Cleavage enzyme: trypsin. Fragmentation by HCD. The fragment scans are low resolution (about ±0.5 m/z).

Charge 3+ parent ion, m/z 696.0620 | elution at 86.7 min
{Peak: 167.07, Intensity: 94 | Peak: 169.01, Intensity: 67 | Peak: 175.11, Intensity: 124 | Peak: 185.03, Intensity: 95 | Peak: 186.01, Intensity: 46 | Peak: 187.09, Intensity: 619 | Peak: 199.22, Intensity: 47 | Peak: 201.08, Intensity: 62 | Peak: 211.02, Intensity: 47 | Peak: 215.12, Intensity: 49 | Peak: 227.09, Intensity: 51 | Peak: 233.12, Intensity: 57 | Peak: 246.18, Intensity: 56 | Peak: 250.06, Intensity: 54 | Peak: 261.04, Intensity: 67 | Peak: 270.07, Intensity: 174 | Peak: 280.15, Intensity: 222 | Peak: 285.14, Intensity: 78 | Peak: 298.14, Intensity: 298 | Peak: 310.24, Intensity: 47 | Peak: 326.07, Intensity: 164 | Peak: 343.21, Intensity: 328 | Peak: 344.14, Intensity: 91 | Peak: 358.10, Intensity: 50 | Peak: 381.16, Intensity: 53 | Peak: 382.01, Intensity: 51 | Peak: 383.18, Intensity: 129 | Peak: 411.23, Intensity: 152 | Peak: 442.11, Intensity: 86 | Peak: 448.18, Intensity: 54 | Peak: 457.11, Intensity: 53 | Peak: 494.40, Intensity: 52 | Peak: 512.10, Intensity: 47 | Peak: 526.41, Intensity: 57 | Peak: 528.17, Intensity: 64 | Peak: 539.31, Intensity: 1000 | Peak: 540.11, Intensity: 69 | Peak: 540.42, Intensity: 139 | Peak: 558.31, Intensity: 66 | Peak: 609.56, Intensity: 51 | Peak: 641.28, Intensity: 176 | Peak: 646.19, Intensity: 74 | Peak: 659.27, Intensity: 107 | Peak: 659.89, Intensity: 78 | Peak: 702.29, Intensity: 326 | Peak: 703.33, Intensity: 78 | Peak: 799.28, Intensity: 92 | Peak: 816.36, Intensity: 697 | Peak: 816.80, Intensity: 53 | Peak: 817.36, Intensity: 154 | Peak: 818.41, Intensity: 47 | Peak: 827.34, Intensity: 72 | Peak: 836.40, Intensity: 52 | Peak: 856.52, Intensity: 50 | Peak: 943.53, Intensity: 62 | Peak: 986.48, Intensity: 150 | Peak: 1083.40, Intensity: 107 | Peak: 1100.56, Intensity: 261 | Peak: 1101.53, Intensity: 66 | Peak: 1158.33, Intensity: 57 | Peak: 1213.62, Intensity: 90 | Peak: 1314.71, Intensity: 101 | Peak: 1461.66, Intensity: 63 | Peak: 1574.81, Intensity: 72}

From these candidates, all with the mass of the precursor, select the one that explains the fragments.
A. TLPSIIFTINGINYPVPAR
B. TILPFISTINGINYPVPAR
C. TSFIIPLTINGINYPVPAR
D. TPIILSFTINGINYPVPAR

Pick A, TLPSIIFTINGINYPVPAR. b and y ions matched: 16 for A, 13 for B, 13 for C and 14 for D.

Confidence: very high, 99%
Identified fragments: {"y5": 539.31, "y7": 816.36, "a2": 187.09, "y3": 343.21, "y6": 702.29, "y10 or b10": 1100.56, "y5++": 270.07, "y3-NH3": 326.07, "y9 or b9": 986.48, "y1": 175.11, "y12": 1314.71, "y7-NH3": 799.28, "y11": 1213.62, "y4": 442.11, "y6 isotope": 703.33, "y14": 1574.81, "y5 isotope": 540.11, "y13": 1461.66, "y2": 246.18, "b4-H2O": 381.16, "b2": 215.12}